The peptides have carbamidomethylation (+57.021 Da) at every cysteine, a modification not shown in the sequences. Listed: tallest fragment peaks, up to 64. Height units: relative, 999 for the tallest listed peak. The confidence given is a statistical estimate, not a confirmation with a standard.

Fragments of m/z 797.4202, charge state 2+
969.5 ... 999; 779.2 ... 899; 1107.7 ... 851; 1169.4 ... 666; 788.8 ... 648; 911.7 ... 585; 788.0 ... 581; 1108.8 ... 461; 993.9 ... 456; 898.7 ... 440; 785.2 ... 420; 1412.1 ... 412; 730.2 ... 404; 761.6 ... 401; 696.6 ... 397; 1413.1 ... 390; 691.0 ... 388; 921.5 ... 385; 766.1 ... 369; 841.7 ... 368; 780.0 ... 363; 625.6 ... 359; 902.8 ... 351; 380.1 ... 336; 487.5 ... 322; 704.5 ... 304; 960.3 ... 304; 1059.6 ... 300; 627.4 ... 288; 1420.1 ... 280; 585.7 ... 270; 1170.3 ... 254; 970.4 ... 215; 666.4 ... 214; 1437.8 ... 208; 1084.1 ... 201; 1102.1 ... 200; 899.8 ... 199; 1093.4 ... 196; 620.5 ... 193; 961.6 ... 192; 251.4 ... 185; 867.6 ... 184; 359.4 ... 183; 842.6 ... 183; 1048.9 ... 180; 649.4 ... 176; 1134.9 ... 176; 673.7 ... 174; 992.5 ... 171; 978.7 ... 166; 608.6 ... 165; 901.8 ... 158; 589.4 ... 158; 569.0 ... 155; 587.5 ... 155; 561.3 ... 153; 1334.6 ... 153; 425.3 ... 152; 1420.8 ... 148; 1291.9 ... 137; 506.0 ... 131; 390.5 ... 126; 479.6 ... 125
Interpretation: (+26.02)-RLEAEAGPAGELAGAR [0.55]
Labelled peaks: 487.5: y5; 673.7: y7; 841.7: y9; 898.7: y10; 969.5: y11; 585.7: y13 2+; 1412.1: y15; 425.3: b3; 625.6: b5; 696.6: b6; 921.5: b9; 978.7: b10; 1107.7: b11; 1291.9: b13; 1420.1: b15; 479.6: b4-NH3; 608.6: b5-NH3; 961.6: b10-NH3; 788.8: prec-H2O 2+; 842.6: y9 iso1; 899.8: y10 iso1; 970.4: y11 iso1; 1108.8: b11 iso1; 1413.1: y15 iso1

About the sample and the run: Taxon: Homo sapiens. The study asks how the paralogous pseudokinases NRBP1 and NRBP2 regulate LINE1 retrotransposition. Endogenous NRBP1/2 was immunoprecipitated from MCF-7 cells with an antibody recognising both proteins and compared with a normal rabbit IgG control, in three replicates, to define the interactome. The sample: strain: MCF-7; material: cells; extract: immunoprecipitate, in-gel trypsin digest. Protein digestion was performed with trypsin. Low-resolution MS/MS; allow 0.5 m/z on fragment masses.